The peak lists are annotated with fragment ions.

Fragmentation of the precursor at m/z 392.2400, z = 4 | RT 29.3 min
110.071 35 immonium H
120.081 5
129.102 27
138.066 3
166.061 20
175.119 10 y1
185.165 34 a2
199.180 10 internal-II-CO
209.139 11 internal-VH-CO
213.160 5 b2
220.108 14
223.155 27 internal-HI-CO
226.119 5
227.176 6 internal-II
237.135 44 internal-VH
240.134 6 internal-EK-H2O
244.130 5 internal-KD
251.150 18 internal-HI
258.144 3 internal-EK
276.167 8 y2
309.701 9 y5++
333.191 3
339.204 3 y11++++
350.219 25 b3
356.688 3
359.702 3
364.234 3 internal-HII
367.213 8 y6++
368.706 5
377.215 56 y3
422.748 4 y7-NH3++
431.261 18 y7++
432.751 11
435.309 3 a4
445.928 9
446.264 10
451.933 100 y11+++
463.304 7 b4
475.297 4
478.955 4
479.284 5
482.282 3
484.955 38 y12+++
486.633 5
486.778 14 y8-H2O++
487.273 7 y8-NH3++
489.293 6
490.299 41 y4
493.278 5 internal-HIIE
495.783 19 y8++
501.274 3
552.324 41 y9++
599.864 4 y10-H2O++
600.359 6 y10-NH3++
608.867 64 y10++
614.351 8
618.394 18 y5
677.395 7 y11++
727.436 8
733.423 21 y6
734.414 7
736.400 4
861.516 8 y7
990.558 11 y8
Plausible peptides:
* IVHIIEKDKITTR (99%)
Modifications: none
Formula: C70H124N20O20
Share of listed intensity explained: 81%
Bond coverage: 12 of 12
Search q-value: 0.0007
Taxon: Homo sapiens
Neutral mass: 1564.931 Da
Order not fixed by the main ion series: none

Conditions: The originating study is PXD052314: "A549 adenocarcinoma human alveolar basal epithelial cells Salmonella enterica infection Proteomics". Species in the dataset: Escherichia coli and Homo sapiens. Keep in mind that nobody digested this sample with a protease before measuring it. The measurements used Orbitrap Exploris 480 as the mass spectrometer and HCD for fragmentation.